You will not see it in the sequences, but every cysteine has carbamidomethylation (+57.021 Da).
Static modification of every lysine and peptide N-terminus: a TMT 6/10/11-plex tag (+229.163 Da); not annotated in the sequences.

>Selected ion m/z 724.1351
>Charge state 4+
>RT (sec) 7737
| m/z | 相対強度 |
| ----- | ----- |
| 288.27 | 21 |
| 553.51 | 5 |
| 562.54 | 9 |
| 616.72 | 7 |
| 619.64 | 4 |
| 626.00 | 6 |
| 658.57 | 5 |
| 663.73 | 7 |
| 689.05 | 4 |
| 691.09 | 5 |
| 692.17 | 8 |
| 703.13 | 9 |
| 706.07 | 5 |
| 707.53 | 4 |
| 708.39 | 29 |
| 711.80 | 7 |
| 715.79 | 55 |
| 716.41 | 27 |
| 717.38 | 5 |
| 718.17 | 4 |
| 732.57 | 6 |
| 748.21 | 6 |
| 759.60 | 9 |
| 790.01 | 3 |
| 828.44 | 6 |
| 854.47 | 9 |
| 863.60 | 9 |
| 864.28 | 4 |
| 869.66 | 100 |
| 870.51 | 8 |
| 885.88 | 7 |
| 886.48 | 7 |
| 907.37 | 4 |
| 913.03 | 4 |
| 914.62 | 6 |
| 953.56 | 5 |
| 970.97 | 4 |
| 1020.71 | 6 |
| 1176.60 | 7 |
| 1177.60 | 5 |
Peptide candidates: {"KQCETPLDPQN[Deamidated]GIVHVNTDIR": "90%"}
Modified residues: deamidation on N11; Error: -1.9 ppm; Neutral mass: 2892.511 Da; Order taken from the database: K1-L7, P9-Q10, H15-V16, N17-D19, I20-R21
Matched peaks:
- y2, 288.27
- y7, 854.47
- y8, 953.56
- y10^2, 562.54
- y13^2, 732.57
- y14^2, 790.01
- b7^2, 658.57
- b10^2, 828.44
- b12^2, 914.62
- b13^2, 970.97
- b14^2, 1020.71
- b16^3, 759.60
- b19^3, 869.66
- b19-H2O^3, 863.60
- b8^2 or b2, 715.79

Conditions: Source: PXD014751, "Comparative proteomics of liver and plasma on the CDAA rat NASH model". The specimen is from Rattus norvegicus. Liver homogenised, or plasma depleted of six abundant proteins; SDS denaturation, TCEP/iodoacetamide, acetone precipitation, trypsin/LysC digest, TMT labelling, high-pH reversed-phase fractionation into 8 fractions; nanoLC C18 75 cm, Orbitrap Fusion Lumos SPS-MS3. Cleavage enzyme: trypsin. Fragment spectra were generated by CID and measured on Orbitrap Fusion Lumos. Low-resolution MS/MS; allow 0.5 m/z on fragment masses.